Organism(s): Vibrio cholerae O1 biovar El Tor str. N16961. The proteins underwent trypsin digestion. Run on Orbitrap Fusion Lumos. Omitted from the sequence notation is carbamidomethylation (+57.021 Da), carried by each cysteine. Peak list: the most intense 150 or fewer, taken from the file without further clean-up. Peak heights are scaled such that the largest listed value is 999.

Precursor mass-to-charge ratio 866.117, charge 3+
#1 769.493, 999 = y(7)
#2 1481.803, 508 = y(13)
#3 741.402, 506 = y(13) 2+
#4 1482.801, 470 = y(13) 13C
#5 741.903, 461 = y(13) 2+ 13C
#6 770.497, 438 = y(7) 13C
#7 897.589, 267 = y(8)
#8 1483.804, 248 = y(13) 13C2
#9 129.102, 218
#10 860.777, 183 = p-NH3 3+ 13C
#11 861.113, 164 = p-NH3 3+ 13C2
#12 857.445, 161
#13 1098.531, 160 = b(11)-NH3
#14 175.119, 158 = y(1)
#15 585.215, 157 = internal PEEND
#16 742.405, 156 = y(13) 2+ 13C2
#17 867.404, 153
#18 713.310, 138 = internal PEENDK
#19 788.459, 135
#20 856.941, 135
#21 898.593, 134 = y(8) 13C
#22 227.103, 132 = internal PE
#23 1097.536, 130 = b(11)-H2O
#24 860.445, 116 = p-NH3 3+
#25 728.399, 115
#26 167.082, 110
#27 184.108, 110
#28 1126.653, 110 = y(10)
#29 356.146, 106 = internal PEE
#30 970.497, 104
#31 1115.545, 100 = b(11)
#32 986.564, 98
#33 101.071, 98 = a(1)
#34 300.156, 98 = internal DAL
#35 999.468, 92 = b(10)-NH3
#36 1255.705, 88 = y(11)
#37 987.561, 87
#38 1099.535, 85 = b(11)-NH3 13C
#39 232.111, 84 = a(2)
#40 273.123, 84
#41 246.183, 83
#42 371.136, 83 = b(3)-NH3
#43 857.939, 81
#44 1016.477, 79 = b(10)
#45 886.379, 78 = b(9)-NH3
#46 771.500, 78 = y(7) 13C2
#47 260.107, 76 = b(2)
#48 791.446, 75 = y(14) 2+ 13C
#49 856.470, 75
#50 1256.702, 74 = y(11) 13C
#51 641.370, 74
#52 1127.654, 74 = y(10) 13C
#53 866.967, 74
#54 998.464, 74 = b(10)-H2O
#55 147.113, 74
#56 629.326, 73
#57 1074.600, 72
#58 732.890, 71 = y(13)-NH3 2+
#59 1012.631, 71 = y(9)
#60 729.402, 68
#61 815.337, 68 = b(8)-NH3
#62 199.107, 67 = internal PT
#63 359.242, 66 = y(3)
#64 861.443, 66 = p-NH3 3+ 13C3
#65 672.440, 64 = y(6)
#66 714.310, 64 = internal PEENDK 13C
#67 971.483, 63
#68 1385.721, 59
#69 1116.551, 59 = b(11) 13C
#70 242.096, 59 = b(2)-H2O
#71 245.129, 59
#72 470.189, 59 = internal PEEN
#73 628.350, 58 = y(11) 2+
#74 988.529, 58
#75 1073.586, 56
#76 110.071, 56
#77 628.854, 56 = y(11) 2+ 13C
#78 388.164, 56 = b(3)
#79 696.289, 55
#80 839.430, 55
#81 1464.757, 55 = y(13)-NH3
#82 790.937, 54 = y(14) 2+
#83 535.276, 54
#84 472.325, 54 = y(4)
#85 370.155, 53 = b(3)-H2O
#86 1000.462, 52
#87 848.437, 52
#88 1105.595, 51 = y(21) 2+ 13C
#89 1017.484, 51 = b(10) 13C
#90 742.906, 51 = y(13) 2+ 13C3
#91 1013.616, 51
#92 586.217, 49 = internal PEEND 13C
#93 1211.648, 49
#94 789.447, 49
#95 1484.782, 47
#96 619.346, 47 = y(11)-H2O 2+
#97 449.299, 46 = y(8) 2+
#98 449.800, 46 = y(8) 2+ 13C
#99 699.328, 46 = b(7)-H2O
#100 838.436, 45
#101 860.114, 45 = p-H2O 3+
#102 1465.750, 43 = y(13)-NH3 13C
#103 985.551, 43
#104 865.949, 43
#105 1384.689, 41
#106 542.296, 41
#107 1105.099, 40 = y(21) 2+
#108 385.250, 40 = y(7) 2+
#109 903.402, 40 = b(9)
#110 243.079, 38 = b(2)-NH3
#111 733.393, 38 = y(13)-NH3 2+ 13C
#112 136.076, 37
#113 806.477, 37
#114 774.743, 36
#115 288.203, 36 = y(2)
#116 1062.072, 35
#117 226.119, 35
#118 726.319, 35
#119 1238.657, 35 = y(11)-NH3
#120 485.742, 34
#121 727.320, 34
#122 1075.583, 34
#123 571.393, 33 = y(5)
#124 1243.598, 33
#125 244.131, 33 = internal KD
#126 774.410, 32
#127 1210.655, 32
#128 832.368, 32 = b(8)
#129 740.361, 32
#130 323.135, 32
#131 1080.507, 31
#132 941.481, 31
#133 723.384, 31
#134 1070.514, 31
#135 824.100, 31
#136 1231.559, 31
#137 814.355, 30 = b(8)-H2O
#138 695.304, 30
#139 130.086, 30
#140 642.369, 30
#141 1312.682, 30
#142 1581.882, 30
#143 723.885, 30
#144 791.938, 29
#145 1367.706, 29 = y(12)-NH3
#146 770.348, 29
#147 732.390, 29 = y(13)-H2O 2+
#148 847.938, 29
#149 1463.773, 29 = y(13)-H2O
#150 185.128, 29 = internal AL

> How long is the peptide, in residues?
A total of 24 residues.

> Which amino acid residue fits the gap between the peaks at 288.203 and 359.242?
It works out to 71.039, which fits alanine (A) (residue mass 71.037).

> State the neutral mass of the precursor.
2595.329 Da, obtained as 3 × (m/z − 1.00728).

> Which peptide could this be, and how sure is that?
QMQSGGKDALVPEENDKPTVIALR (secure)

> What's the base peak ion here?
Assignment for m/z 769.493: y(7), i.e. the last 7 residues (PTVIALR), charge 1+.

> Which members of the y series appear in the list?
y1, y2, y3, y4, y5, y6, y7, y8, y9, y10, y11, y13, y14 and y21.